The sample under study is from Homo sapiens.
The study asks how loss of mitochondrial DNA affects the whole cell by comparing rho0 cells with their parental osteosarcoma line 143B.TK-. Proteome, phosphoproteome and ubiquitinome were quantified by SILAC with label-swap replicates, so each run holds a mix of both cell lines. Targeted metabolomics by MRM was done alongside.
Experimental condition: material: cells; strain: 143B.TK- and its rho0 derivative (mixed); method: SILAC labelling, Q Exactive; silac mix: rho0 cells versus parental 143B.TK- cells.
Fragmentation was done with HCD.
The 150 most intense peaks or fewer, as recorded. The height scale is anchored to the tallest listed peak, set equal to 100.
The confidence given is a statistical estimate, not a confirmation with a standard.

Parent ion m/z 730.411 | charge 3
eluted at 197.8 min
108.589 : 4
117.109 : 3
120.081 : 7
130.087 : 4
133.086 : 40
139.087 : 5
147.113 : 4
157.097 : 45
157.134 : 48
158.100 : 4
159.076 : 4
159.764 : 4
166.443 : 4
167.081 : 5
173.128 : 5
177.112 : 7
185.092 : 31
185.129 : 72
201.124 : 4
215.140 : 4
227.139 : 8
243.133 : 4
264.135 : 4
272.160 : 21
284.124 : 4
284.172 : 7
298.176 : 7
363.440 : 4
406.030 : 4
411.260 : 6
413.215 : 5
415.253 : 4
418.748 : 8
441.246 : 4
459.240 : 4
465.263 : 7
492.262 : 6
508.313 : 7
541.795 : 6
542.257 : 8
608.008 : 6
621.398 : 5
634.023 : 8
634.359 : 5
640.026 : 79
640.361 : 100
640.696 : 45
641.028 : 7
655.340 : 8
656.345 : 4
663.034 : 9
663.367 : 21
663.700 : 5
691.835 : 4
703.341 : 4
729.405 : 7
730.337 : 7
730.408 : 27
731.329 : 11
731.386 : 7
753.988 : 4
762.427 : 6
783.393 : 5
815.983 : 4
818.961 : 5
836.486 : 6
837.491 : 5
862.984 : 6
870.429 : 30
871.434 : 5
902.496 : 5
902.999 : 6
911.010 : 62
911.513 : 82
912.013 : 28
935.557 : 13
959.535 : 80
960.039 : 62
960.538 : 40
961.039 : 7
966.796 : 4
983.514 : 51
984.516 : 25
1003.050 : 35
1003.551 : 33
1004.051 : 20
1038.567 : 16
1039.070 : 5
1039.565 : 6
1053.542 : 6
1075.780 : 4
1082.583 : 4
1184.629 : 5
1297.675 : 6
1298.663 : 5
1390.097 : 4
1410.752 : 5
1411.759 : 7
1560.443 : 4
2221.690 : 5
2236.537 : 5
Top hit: IASPPSLILNTVLSQIEEHK, 99%
Chemical formula: C98H165N25O31; Share of listed intensity explained: 80%; Bonds covered: 17 of 19; Source protein: Microtubule-actin cross-linking factor 1, isoforms 6/7 (MACF1, O94854); Protein's organism: Homo sapiens; Stretches of unproven order: P5-S6, N10-T11
Fragment matches: 130.087: y1-NH3 | 147.113: y1 | 157.097: SP-CO internal | 157.134: a2 | 158.100: SP-CO internal isotope | 159.076: AS internal | 167.081: SP-H2O internal | 173.128: SL-CO internal | 185.092: SP internal | 185.129: b2 | 201.124: SL internal | 215.140: IE-CO internal | 243.133: IE internal | 272.160: b3 | 284.172: y2 | 298.176: PSL internal | 411.260: PSLI internal | 413.215: y3 | 492.262: y8++ | 508.313: PPSLI internal | 541.795: y9++ | 542.257: y4 | 621.398: PPSLIL internal | 640.026: y17+++ | 640.361: y17+++ isotope | 640.696: y17+++ 2nd isotope | 641.028: y17+++ 3rd isotope | 655.340: y5 | 656.345: y5 isotope | 730.408: p+++ | 762.427: y13++ | 783.393: y6 | 818.961: y14++ | 870.429: y7 | 871.434: y7 isotope | 902.496: y16-NH3++ | 902.999: y16-NH3++ isotope | 911.010: y16++ | 911.513: y16++ isotope | 912.013: y16++ 2nd isotope | 959.535: y17++ | 960.039: y17++ isotope | 960.538: y17++ 2nd isotope | 961.039: y17++ 3rd isotope | 983.514: y8 | 984.516: y8 isotope | 1003.050: y18++ | 1003.551: y18++ isotope | 1004.051: y18++ 2nd isotope | 1038.567: y19++ | 1039.070: y19++ isotope | 1039.565: y19++ 2nd isotope | 1082.583: y9 | 1297.675: y11 | 1410.752: y12 | 1411.759: y12 isotope